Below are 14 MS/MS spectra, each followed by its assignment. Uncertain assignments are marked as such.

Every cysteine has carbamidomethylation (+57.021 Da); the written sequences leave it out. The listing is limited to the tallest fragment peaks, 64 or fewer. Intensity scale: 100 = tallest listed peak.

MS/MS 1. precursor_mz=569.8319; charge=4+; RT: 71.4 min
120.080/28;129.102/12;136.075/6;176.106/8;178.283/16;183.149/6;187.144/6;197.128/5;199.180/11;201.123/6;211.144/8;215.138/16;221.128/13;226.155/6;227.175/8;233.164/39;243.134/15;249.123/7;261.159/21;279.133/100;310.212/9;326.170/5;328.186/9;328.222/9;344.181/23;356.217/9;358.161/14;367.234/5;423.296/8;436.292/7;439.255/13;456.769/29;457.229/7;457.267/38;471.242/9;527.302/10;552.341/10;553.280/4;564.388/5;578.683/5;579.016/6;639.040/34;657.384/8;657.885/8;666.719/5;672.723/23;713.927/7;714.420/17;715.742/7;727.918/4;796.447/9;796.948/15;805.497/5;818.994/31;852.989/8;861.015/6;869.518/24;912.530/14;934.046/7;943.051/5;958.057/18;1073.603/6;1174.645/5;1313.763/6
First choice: IFTPLLHQIELEKPKPIPY (90%)
Annotated peaks: 279.133: y2, 714.420: y6, 727.918: y12++, 796.447: y13++, 852.989: y14++, 958.057: y16++, 639.040: y16+++, 672.723: y17+++, 261.159: b2, 943.051: b16++, 1073.603: y18-NH3++, 934.046: b16-H2O++, 233.164: a2, 356.217: int(IEL), 436.292: int(PKPI), 120.080: imm. F, 136.075: imm. Y, 796.948: y13++ isotope

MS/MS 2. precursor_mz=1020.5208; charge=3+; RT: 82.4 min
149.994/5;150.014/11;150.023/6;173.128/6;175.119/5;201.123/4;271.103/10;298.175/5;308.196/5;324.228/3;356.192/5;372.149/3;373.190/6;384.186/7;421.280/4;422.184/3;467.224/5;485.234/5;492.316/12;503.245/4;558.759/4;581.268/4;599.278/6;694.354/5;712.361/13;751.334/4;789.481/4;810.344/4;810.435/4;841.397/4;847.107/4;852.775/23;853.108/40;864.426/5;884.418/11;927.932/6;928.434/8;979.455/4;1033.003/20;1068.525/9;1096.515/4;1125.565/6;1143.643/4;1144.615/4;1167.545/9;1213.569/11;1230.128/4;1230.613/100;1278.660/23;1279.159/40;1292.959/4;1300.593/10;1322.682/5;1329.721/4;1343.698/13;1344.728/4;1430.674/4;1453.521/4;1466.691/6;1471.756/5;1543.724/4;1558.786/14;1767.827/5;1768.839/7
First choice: ASGSLSPPILAPLSPGAEISPHDLSLESCR selected as M+1 (98%)
Annotated peaks: 175.119: y1, 422.184: y3, 751.334: y6, 864.426: y7, 979.455: y8, 558.759: y9++, 1213.569: y10, 1300.593: y11, 1767.827: y16, 884.418: y16++, 927.932: y17++, 1033.003: y19++, 1068.525: y20++, 1230.128: y23++, 1278.660: y24++, 503.245: b6, 810.435: b9, 485.234: b6-H2O, 298.175: int(LSP), 308.196: int(PPI), 324.228: int(PIL), 421.280: int(PPIL), 492.316: int(PPILA), 928.434: y17++ isotope, 1279.159: y24++ isotope, 1768.839: y16 isotope

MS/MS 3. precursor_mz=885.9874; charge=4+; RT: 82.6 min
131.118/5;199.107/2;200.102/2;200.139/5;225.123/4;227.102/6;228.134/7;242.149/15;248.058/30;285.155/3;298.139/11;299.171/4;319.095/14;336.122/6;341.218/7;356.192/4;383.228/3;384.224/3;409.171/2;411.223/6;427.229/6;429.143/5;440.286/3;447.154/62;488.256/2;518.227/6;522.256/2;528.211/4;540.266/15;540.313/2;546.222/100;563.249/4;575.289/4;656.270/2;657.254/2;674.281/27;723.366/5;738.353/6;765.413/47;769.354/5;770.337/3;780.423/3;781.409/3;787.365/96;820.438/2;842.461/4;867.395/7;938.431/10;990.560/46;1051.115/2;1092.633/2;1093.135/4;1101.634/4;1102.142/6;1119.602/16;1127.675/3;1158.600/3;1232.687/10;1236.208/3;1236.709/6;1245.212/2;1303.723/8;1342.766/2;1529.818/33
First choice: NLGVIFGPSLIRPRPTTAPITISSLAEYSNQAR selected as M+1 (90%)
Annotated peaks: 488.256: y4, 575.289: y5, 738.353: y6, 867.395: y7, 938.431: y8, 228.134: b2, 285.155: b3, 384.224: b4, 1051.115: b20++, 1101.634: b21++, 1245.212: b24++, 1092.633: b21-H2O++, 1093.135: b21-NH3++, 1236.208: b24-H2O++, 1236.709: b24-NH3++, 200.139: a2, 1102.142: b21++ isotope

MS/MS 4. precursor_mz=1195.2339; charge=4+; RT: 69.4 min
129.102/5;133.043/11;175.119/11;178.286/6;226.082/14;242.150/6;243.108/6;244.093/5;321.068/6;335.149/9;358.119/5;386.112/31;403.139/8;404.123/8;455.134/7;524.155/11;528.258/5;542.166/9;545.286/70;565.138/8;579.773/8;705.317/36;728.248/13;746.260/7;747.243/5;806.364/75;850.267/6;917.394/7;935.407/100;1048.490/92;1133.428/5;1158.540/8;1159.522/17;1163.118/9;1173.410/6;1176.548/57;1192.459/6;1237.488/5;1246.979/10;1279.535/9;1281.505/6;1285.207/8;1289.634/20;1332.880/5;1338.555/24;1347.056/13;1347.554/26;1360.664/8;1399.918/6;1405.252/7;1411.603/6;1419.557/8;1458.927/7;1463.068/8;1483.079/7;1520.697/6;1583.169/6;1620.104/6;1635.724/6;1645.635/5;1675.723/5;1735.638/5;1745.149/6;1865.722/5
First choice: ENCCSLCCDEVADTQLKPCGHSDLCMDCALQLETCPLCR selected as M+2 (50%) / ENCCSLCCDEVADTQ[Deamidated]LKPCGHSDLCMDCALQLETCPLCR selected as M+1 (40%)
Annotated peaks for the first candidate: 175.119: y1, 335.149: y2, 545.286: y4, 705.317: y5, 806.364: y6, 935.407: y7, 1048.490: y8, 1176.548: y9, 1289.634: y10, 1360.664: y11, 1520.697: y12, 1635.724: y13, 1347.056: y22++, 244.093: b2, 404.123: b3, 528.258: y4-NH3, 917.394: y7-H2O, 1158.540: y9-H2O, 1159.522: y9-NH3, 579.773: y9-H2O++, 1338.555: y22-NH3++, 226.082: b2-H2O, 386.112: b3-H2O, 746.260: b6-H2O, 747.243: b6-NH3, 1620.104: b27-NH3++, 1735.638: b29-NH3++, 242.150: int(QL), 321.068: int(CC), 565.138: int(CCDE), 133.043: imm. C(cam), 1347.554: y22++ isotope

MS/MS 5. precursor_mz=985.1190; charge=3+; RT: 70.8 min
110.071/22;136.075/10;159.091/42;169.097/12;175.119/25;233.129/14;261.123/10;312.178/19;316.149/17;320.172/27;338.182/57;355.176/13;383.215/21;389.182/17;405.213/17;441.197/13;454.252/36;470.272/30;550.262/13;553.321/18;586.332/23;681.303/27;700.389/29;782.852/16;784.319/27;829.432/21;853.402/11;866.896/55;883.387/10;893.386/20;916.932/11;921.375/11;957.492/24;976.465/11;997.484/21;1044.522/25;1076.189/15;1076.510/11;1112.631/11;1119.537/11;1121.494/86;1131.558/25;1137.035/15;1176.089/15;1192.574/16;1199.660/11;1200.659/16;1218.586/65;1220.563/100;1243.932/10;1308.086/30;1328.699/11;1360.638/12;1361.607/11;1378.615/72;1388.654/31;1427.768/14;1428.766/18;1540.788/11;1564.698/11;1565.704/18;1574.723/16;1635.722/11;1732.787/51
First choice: SIHPDMPDLDVPAWCSSSQEFVAAHR selected as M+1 (99%)
Annotated peaks: 175.119: y1, 312.178: y2, 383.215: y3, 454.252: y4, 553.321: y5, 700.389: y6, 829.432: y7, 957.492: y8, 1044.522: y9, 1131.558: y10, 1218.586: y11, 1378.615: y12, 1564.698: y13, 782.852: y13++, 1635.722: y14, 1732.787: y15, 866.896: y15++, 1308.086: y23++, 338.182: b3, 550.262: b5, 681.303: b6, 893.386: b8, 1121.494: b10, 1220.563: b11, 1388.654: b13, 1574.723: b14, 320.172: b3-H2O, 1192.574: a11, 169.097: int(PA), 355.176: int(PAW), 441.197: int(PDLD), 110.071: imm. H, 159.091: imm. W, 1565.704: y13 isotope

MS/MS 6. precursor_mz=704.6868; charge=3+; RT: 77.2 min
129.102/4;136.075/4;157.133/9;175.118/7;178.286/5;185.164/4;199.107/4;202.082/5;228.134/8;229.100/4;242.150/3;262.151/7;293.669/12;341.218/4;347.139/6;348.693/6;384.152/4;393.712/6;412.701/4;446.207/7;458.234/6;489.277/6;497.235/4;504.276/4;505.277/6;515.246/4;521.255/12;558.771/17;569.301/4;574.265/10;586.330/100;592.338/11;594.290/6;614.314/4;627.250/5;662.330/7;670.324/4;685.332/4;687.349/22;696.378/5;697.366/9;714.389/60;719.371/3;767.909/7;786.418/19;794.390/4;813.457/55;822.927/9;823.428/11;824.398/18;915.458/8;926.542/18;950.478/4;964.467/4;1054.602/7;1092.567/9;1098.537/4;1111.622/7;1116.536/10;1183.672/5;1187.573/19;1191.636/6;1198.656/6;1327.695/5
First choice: AIDYDPLDKQLYWIDSR selected as M+1 (20%) / MHHGTGPQNVQHQLQRSR selected as M+1 (20%)
Annotated peaks for the first candidate: 175.118: y1, 262.151: y2, 662.330: y10++, 1191.636: y9-NH3, 157.133: a2, 136.075: imm. Y

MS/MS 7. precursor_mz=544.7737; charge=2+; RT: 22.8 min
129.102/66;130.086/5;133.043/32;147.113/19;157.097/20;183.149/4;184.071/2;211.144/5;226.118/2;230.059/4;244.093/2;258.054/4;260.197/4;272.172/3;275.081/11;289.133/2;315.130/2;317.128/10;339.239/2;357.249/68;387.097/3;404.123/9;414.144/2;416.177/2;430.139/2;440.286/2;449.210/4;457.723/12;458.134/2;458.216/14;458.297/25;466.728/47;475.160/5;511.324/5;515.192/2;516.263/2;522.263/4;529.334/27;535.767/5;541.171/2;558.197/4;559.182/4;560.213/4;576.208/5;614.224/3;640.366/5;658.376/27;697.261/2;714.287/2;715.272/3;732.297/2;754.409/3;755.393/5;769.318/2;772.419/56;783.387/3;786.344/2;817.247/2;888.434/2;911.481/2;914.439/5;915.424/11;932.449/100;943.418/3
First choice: GVCNEATPIK (99%)
Annotated peaks: 147.113: y1, 260.197: y2, 357.249: y3, 458.297: y4, 529.334: y5, 658.376: y6, 772.419: y7, 932.449: y8, 466.728: y8++, 516.263: y9++, 157.097: b2, 317.128: b3, 560.213: b5, 732.297: b7, 130.086: y1-NH3, 339.239: y3-H2O, 440.286: y4-H2O, 511.324: y5-H2O, 640.366: y6-H2O, 754.409: y7-H2O, 755.393: y7-NH3, 914.439: y8-H2O, 915.424: y8-NH3, 457.723: y8-H2O++, 458.216: y8-NH3++, 414.144: b4-NH3, 614.224: b6-NH3, 714.287: b7-H2O, 715.272: b7-NH3, 129.102: a2, 289.133: a3, 535.767: parent-H2O++, 183.149: int(PI-CO), 211.144: int(PI), 244.093: int(NE), 275.081: int(CN), 315.130: int(NEA), 404.123: int(CNE), 416.177: int(NEAT), 475.160: int(CNEA), 133.043: imm. C(cam)

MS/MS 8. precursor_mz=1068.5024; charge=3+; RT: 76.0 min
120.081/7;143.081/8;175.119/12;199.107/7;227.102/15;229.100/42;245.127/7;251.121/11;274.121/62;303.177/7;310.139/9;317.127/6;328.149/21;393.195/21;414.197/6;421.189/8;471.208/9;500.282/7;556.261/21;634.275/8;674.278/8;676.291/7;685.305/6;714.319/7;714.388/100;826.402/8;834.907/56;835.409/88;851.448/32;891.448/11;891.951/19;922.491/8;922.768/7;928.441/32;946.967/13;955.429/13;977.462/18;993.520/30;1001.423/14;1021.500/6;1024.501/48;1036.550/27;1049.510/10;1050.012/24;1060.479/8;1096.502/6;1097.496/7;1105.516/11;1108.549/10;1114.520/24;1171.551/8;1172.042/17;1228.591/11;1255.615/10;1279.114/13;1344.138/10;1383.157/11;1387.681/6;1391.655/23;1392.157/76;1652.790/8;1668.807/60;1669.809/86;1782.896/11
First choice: AAMFPETLDEGMQIPSTQ[Deamidated]FDAAHPTNVQR (50%) / AAMFPETLDEGMQ[Deamidated]IPSTQFDAAHPTNVQR (40%)
Annotated peaks for the first candidate: 175.119: y1, 303.177: y2, 714.388: y6, 851.448: y7, 922.491: y8, 993.520: y9, 1108.549: y10, 1255.615: y11, 1669.809: y15, 835.409: y15++, 1782.896: y16, 891.951: y16++, 1021.500: y18++, 1050.012: y19++, 1114.520: y20++, 1172.042: y21++, 1228.591: y22++, 1279.114: y23++, 1392.157: y25++, 977.462: y26+++, 143.081: b2, 274.121: b3, 421.189: b4, 1652.790: y15-NH3, 826.402: y15-H2O++, 946.967: y17-H2O++, 1105.516: y20-H2O++, 1383.157: y25-H2O++, 393.195: a4, 199.107: int(PT), 227.102: int(PE), 245.127: int(FP), 310.139: int(PET-H2O), 317.127: int(GMQ), 328.149: int(PET), 556.261: int(PETLD), 685.305: int(PETLDE), 120.081: imm. F

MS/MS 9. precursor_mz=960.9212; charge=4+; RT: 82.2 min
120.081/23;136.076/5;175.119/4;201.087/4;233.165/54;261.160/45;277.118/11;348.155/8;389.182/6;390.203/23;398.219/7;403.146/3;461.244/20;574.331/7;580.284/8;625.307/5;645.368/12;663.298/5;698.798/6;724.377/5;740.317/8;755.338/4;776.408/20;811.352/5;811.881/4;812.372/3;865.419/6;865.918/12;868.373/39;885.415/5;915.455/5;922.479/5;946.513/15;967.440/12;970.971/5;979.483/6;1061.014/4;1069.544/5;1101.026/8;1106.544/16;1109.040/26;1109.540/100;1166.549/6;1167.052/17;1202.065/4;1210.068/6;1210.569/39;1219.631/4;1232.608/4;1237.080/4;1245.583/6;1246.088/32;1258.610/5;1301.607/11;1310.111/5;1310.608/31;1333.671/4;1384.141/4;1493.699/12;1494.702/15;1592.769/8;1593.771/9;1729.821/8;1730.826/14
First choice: FHIPQVAEFYGATECNCSLGNFDSQVGACGFNSR selected as M+1 (75%) / FHIPQVAEFYGATECNCSLGN[Deamidated]FDSQVGACGFNSR (5%) / FHIPQVAEFYGATECN[Deamidated]CSLGNFDSQVGACGFNSR (5%)
Annotated peaks for the first candidate: 175.119: y1, 580.284: y5, 740.317: y6, 811.352: y7, 868.373: y8, 967.440: y9, 398.219: b3, 922.479: b8, 1069.544: b9, 1232.608: b10, 776.408: b7-NH3, 120.081: imm. F, 136.076: imm. Y

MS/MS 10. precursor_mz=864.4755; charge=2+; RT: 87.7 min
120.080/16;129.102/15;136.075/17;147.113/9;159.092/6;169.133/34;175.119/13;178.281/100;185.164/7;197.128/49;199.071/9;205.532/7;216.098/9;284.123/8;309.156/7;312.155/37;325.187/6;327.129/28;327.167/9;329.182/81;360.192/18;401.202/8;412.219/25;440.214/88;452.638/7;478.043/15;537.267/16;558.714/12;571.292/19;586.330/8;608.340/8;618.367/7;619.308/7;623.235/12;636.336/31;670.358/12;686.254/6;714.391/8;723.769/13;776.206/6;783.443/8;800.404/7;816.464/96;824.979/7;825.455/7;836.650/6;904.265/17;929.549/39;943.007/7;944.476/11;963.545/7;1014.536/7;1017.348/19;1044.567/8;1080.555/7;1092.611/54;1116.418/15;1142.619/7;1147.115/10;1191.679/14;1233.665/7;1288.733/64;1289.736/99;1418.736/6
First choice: [Delta:H(2)C(2)]-LGDQPVYLPTQMLVK (85%)
Annotated peaks: 147.113: y1, 618.367: y5, 816.464: y7, 929.549: y8, 1092.611: y9, 1191.679: y10, 1288.733: y11, 197.128: b2, 312.155: b3, 440.214: b4, 537.267: b5, 636.336: b6, 129.102: y1-H2O, 619.308: b6-NH3, 169.133: a2, 412.219: a4, 608.340: a6, 309.156: int(PTQ-H2O), 325.187: int(QPV), 327.167: int(PTQ), 360.192: int(PVY), 571.292: int(PTQML), 670.358: int(PTQMLV), 136.075: imm. Y, 1289.736: y11 isotope

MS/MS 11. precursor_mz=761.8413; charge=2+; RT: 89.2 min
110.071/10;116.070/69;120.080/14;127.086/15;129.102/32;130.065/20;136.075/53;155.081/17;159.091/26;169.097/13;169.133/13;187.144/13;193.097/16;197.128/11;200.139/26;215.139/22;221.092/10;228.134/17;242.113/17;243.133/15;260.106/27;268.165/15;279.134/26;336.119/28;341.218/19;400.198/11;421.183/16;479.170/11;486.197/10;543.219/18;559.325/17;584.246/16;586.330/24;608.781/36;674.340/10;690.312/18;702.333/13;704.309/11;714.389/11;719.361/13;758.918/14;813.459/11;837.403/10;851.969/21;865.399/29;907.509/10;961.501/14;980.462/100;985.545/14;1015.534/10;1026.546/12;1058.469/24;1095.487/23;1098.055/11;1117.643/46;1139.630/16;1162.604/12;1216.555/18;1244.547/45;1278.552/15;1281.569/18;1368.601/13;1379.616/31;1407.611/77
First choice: GPSWDPFRDWYP (99%)
Annotated peaks: 116.070: y1, 279.134: y2, 980.462: y7, 1095.487: y8, 1281.569: y9, 1368.601: y10, 155.081: b2, 242.113: b3, 543.219: b5, 1058.469: b9, 1244.547: b10, 1407.611: b11, 704.309: b11++, 865.399: y6-H2O, 127.086: a2, 1216.555: a10, 1379.616: a11, 486.197: int(PSWD), 702.333: int(PFRDW), 120.080: imm. F, 136.075: imm. Y, 159.091: imm. W

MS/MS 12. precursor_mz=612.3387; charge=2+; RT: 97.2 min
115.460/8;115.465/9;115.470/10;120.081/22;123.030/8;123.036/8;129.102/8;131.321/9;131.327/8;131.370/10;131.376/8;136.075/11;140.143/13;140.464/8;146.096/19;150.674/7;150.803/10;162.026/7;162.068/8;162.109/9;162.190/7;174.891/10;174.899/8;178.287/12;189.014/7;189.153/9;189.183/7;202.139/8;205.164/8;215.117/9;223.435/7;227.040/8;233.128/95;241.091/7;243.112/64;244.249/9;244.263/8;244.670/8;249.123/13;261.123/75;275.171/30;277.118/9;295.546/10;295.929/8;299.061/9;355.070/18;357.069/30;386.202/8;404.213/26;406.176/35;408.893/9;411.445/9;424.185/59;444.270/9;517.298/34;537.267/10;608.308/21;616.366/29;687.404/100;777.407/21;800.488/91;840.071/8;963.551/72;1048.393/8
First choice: [Delta:H(2)C(2)]-FSYLAVIEGAK (85%)
Annotated peaks: 275.171: y3, 404.213: y4, 517.298: y5, 616.366: y6, 687.404: y7, 800.488: y8, 963.551: y9, 261.123: b2, 424.185: b3, 537.267: b4, 608.308: b5, 129.102: y1-H2O, 386.202: y4-H2O, 243.112: b2-H2O, 406.176: b3-H2O, 146.096: a1, 233.128: a2, 120.081: imm. F, 136.075: imm. Y

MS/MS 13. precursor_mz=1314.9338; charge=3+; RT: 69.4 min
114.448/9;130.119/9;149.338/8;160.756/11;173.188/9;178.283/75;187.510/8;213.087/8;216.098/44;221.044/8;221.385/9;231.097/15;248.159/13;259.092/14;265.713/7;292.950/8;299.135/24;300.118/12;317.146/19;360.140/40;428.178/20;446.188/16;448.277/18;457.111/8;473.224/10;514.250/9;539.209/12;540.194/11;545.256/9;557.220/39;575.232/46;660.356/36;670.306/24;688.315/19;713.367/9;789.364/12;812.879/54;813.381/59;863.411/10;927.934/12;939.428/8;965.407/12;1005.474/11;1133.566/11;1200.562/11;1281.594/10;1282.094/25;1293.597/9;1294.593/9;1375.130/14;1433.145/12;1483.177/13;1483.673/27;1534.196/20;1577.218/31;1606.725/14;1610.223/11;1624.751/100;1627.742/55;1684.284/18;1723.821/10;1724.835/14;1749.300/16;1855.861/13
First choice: SQTEEITSTTDSVYTGGTEVMVPSFCKSEEPDSITK selected as M+2 (90%)
Annotated peaks: 248.159: y2, 448.277: y4, 660.356: y6, 1005.474: y9, 1133.566: y10, 1293.597: y11, 1624.751: y14, 812.879: y14++, 1723.821: y15, 927.934: y16++, 1281.594: y23++, 216.098: b2, 317.146: b3, 446.188: b4, 575.232: b5, 688.315: b6, 789.364: b7, 299.135: b3-H2O, 300.118: b3-NH3, 428.178: b4-H2O, 557.220: b5-H2O, 670.306: b6-H2O, 213.087: int(PD), 231.097: int(TE), 259.092: int(EE), 360.140: int(TEE), 473.224: int(TEEI), 514.250: int(PDSIT), 813.381: y14++ isotope, 1282.094: y23++ isotope, 1294.593: y11 isotope, 1724.835: y15 isotope

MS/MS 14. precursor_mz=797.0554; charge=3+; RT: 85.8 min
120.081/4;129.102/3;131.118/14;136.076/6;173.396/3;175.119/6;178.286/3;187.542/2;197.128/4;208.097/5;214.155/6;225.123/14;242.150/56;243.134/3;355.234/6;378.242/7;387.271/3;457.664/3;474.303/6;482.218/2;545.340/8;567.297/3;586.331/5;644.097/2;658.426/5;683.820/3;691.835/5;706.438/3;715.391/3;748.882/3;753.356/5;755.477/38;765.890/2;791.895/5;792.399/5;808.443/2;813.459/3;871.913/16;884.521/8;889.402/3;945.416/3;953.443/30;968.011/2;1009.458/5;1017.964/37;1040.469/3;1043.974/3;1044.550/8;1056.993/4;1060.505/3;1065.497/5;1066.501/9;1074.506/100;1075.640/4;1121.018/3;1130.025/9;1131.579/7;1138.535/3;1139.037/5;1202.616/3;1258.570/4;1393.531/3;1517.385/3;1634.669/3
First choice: unassigned

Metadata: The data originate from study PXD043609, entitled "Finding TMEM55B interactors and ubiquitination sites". The sample originates from Homo sapiens. The study asks how the lysosomal protein TMEM55B coordinates cellular responses to oxidative stress. GFP-tagged TMEM55B (wild type or the PPXY-motif mutant P66A) was immunoprecipitated from U2OS cells treated with or without sodium arsenite, and the interactors and ubiquitination sites of TMEM55B were identified by mass spectrometry. Conditions of this sample: strain: U2OS; material: cells; genotype: overexpression of TMEM55B-GFP; extract: GFP immunoprecipitation, gel bands. Protein cleavage by trypsin. Instrument = Orbitrap Fusion Lumos; fragmentation = HCD.